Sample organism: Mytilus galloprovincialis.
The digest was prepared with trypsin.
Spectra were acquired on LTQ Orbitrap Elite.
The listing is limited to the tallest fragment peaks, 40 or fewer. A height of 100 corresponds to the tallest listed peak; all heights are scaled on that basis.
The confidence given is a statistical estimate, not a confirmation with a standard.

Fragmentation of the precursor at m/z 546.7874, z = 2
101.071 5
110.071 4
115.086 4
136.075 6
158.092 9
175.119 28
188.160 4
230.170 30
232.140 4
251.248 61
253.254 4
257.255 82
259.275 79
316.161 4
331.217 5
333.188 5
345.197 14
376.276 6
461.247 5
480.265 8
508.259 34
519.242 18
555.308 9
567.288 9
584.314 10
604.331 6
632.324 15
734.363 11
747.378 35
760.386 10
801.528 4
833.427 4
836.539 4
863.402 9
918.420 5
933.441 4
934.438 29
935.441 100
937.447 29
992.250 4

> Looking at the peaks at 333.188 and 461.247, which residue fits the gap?
Here the gap is 128.059, a match for glutamine (Q) with its residue mass of 128.059.

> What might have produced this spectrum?
(+229.16)-EC(+57.02)LQTGR - very strong, 99%

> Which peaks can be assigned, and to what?
  175.12 y1
  232.14 y2
  333.19 y3
  461.25 y4
  734.36 y6
  519.24 b2
  632.32 b3
  760.39 b4
  158.09 y1-NH3
  316.16 y3-NH3
  331.22 a1
  604.33 a3
  101.07 immonium Q
  230.17 tag ion